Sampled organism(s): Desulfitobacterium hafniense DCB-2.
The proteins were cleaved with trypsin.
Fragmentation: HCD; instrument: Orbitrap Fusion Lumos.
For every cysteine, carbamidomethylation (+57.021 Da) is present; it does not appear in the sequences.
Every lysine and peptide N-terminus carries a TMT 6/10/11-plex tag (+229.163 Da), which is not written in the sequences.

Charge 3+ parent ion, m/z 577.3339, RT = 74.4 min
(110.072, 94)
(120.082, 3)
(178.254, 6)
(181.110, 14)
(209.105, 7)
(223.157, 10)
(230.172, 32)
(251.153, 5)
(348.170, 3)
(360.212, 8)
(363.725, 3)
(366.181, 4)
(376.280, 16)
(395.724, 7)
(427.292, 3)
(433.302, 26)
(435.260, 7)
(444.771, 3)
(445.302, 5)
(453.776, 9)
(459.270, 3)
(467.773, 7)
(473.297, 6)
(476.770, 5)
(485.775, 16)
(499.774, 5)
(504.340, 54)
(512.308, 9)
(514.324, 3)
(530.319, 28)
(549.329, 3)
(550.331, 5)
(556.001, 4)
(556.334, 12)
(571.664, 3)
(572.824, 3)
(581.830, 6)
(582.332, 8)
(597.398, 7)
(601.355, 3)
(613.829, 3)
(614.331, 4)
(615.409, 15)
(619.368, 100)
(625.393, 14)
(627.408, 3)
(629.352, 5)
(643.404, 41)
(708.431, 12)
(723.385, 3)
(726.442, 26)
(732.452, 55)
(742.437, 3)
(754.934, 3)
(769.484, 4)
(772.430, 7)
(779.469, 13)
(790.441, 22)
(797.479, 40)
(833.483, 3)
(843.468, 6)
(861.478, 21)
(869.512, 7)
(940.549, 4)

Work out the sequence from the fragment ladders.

A precursor at m/z 577.3339 with charge 3+ means a neutral mass of 1728.980 Da.

y series, read from the C-terminus, beginning at water plus a proton (19.018):
y1 376.280: +357.262 = K(+229.16)
y2 433.302: +57.022 = G
y3 504.340: +71.038 = A
y4 619.368: +115.028 = D
y5 732.452: +113.084 = L/I
y6 869.512: +137.060 = H
y7 940.549: +71.037 = A
Intact peptide (MH+) less the final y ion: 789.44 = a gap that this step does not resolve

b ions, from the N-terminus, starting at a proton (1.007):
b 514.324: +513.317 = a gap that may be Q + R, after taking off the terminal +229.16 (this step gives no order)
b 627.408: +113.084 = L/I
b 790.441: +163.033 = M(+31.99)
b 861.478: +71.037 = A

From these steps alone: [gap 513.317]LM[+31.9898]AHLDAGK. Any L could be I.

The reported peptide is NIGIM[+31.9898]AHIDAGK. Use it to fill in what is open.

513.317: [+229.1629]-NIG, 513.311 by calculation
The whole peptide comes to 1728.960 Da, against 1728.980 measured.

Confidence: good
Marked peaks: 376.280 = y1, 433.302 = y2, 504.340 = y3, 619.368 = y4, 732.452 = y5, 869.512 = y6, 435.260 = y6(2+), 940.549 = y7, 514.324 = b3, 627.408 = b4, 790.441 = b5, 861.478 = b6, 499.774 = b7(2+), 613.829 = b9(2+), 601.355 = y4-H2O, 772.430 = b5-H2O, 843.468 = b6-H2O, 833.483 = a6, 181.110 = int AH-CO, 209.105 = int AH, 223.157 = int HI-CO, 251.153 = int HI, 366.181 = int HID, 110.072 = Imm-H, 230.172 = intact tag, 614.331 = b9(2+) M+1